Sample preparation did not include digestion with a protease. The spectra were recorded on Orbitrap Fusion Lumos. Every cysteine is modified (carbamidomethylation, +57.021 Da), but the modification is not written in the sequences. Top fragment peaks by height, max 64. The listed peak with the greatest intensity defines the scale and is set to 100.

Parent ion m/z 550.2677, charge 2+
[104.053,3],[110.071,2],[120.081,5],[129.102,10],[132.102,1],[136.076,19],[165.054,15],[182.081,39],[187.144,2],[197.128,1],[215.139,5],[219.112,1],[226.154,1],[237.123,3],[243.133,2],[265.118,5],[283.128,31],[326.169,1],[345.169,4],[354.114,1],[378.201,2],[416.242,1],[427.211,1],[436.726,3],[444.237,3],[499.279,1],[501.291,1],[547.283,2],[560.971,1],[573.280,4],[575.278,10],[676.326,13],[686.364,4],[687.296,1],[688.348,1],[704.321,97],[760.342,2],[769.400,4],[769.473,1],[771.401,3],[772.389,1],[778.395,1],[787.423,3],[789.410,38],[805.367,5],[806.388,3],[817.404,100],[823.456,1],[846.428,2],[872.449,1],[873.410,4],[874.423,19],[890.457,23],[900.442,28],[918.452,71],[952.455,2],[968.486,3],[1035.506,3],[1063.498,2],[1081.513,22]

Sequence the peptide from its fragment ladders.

The precursor is at m/z 550.2677, its charge is 2+, and its neutral mass is 1098.521 Da.

y series, reading in from the C-terminus, initial value water plus a proton (19.018):
y1 182.081: +163.063 = Y
y2 283.128: +101.047 = T
y ion 968.486: +685.358 = an unassigned stretch
From the last y ion to the whole peptide (MH+): 131.04 = M

b ladder as read from the N-terminus, with a proton (1.007) as the base:
b ion 345.169: +344.162 = an unassigned stretch
b ion 444.237: +99.068 = V
b ion 575.278: +131.041 = M
b ion 704.321: +129.043 = E
b ion 817.404: +113.083 = L/I
b ion 918.452: +101.048 = T
Taking water and the last b ion from MH+ leaves 163.07 = Y

Between the cleavages of b 345.169 and y 968.486, by the precursor mass: 213.12 = possibly G + R, or N + V (order not shown)

Result: M(213.12 Da)VMELTY, incomplete where a mass is shown. Leu and Ile weigh the same, so both are written L.

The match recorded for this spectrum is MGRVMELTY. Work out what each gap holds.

GR accounts for the 213.12 gap (calc. 213.123).
Its calculated mass is 1098.520 Da, and the precursor gives 1098.521.

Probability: 99%
Fragment ions: 104.053 [imm(M)]; 136.076 [imm(Y)]; 182.081 [y1]; 187.144 [internal LT-CO]; 197.128 [internal LT-H2O]; 215.139 [internal LT]; 243.133 [internal EL]; 265.118 [y2-H2O]; 283.128 [y2]; 345.169 [b3]; 378.201 [y3-H2O]; 416.242 [a4]; 427.211 [b4-NH3]; 444.237 [b4]; 547.283 [a5]; 575.278 [b5]; 676.326 [a6]; 687.296 [b6-NH3]; 704.321 [b6]; 789.410 [a7]; 817.404 [b7]; 890.457 [a8]; 900.442 [b8-H2O]; 918.452 [b8]; 968.486 [y8]